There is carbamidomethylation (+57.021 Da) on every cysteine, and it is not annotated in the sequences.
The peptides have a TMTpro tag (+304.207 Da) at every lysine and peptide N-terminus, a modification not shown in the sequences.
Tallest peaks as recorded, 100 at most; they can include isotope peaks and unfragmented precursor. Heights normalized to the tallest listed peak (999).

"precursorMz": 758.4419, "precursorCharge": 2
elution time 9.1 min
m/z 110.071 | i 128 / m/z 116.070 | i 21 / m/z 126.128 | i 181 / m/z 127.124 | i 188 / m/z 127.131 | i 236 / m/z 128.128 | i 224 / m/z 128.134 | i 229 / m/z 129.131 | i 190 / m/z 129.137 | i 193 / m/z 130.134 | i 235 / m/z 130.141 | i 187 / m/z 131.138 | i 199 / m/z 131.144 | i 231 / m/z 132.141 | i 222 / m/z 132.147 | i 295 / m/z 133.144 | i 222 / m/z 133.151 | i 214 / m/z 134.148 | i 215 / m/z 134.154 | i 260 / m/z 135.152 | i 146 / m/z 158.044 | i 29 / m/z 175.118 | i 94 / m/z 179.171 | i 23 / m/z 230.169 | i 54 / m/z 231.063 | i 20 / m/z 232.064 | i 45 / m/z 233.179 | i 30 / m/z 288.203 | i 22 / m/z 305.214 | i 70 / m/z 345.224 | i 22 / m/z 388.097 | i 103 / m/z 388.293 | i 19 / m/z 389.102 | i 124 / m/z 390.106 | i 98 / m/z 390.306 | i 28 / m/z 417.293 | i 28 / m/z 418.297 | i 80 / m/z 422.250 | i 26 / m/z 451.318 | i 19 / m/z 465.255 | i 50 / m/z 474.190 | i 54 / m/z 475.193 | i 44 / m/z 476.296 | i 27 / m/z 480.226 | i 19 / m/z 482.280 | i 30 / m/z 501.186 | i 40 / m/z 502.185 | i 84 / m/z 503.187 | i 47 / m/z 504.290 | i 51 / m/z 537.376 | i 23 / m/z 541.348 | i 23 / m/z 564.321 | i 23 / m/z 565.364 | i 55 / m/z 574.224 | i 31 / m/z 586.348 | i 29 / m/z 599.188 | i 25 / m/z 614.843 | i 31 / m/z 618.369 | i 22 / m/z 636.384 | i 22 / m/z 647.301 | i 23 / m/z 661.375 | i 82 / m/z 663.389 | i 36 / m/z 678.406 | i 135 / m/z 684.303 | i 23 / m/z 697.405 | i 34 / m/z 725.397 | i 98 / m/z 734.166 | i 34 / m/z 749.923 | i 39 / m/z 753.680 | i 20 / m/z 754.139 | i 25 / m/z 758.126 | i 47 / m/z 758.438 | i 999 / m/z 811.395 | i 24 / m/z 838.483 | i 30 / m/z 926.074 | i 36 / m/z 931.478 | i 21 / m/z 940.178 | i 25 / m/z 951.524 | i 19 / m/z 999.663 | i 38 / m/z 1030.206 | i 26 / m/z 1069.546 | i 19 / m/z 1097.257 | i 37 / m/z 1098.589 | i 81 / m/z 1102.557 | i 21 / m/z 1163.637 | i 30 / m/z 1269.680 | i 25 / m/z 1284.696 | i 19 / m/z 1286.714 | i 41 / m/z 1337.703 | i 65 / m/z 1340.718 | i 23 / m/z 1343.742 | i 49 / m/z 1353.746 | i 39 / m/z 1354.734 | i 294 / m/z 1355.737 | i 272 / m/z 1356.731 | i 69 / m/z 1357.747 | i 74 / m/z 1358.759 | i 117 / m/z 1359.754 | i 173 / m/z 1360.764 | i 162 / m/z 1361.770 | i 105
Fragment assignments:
| m/z | ion |
|---|---|
| 175.12 | y1 |
| 288.20 | y2 |
| 345.22 | y3 |
| 482.28 | y4 |
| 678.41 | y6 |
| 951.52 | y8 |
| 1098.59 | y9 |
| 418.30 | b1 |
| 565.36 | b2 |
| 725.40 | b3 |
| 838.48 | b4 |
| 614.84 | b8²⁺ |
| 465.26 | y4-NH3 |
| 564.32 | y5-NH3 |
| 661.38 | y6-NH3 |
| 390.31 | a1 |
| 537.38 | a2 |
| 697.41 | a3 |
| 749.92 | precursor-NH3²⁺ |
| 758.44 | precursor²⁺ |
| 504.29 | PVHGI internal |
| 110.07 | imm(H) |
| 305.21 | intact tag |
| 126.13 | reporter |
| 127.12 | reporter |
| 127.13 | reporter |
| 128.13 | reporter |
| 128.13 | reporter |
| 129.13 | reporter |
| 129.14 | reporter |
| 130.13 | reporter |
| 130.14 | reporter |
| 131.14 | reporter |
| 131.14 | reporter |
| 132.14 | reporter |
| 132.15 | reporter |
| 133.14 | reporter |
| 133.15 | reporter |
| 134.15 | reporter |
| 134.15 | reporter |
| 135.15 | reporter |
Best candidate: LFCIPVHGIR
How sure: 0.99
Runners-up: none found
Calculated monoisotopic mass: 1514.8716 Da
Matched intensity: 66%
Backbone bonds with an ion: 8 of 9
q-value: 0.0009
Protein match: Inositol monophosphatase 1 (IMPA1, P29218)
Precursor neutral mass: 1514.869 Da
Residues whose order the peaks leave open: P5-V6

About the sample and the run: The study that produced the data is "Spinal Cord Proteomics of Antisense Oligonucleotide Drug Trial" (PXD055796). The sample was taken from Homo sapiens. Sample conditions: run type: fraction series; material: spinal cord tissue; extract: high-pH reversed-phase peptide fraction; fraction: 43. The proteins were cleaved with trypsin. The measurements used Orbitrap Astral as the mass spectrometer and HCD for fragmentation.